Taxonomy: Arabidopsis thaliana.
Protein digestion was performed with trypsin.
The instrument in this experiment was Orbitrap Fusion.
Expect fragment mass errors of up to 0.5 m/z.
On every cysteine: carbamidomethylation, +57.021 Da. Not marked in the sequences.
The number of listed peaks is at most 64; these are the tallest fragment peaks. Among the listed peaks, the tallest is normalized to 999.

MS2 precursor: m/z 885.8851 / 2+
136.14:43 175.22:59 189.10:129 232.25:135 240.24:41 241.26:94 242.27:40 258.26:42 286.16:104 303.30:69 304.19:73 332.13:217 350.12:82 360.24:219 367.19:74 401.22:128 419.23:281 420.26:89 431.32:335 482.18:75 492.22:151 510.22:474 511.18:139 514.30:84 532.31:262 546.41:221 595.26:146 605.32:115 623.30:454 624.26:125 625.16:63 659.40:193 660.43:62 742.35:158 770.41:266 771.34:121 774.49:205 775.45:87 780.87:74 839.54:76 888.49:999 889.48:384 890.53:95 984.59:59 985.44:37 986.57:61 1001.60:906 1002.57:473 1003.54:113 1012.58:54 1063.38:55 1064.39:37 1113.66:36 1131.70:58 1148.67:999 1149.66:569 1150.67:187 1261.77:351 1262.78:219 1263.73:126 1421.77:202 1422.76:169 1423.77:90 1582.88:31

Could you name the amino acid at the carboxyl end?
The residue is arginine (R).

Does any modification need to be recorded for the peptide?
Yes - acetylation on the N-terminus and oxidation on M1.

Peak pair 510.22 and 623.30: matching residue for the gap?
The residue matching the gap of 113.08 is leucine or isoleucine (L/I), residue mass 113.08.

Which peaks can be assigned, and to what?
175.22	y1 +R
232.25	y2 +G
303.30	y3 +A
360.24	y4 +G
431.32	y5 +A
546.41	y6 +D
659.40	y7 +L
774.49	y8 +D
888.49	y9 +N
1001.60	y10 +I
1148.67	y11 +F
1261.77	y12 +L
1421.77	y13 +C
350.12	b2 +[Acetyl]-M[Oxidation]C
510.22	b3 +C
623.30	b4 +L
770.41	b5 +F
286.16	y3-NH3
984.59	y10-NH3
1131.70	y11-NH3
332.13	b2-H2O
492.22	b3-H2O
605.32	b4-H2O
482.18	a3
595.26	a4
742.35	a5
511.18	b3 iso1
624.26	b4 iso1
660.43	y7 iso1
771.34	b5 iso1
775.45	y8 iso1
889.48	y9 iso1
985.44	y10-NH3 iso1
1002.57	y10 iso1
1149.66	y11 iso1
1262.78	y12 iso1
1422.76	y13 iso1

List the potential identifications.
[Acetyl]-M[Oxidation]CCLFINDLDAGAGR, probability 90%

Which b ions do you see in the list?
b2, b3, b4 and b5.

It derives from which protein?
Ribulose bisphosphate carboxylase/oxygenase activase, chloroplastic (RCA, P10896), residues 222 to 236; the same sequence is also encoded elsewhere (other genes: 1).

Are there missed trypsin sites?
None.

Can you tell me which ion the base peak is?
m/z 888.49, ion y9, the last 9 residues (NDLDAGAGR), charge 1+.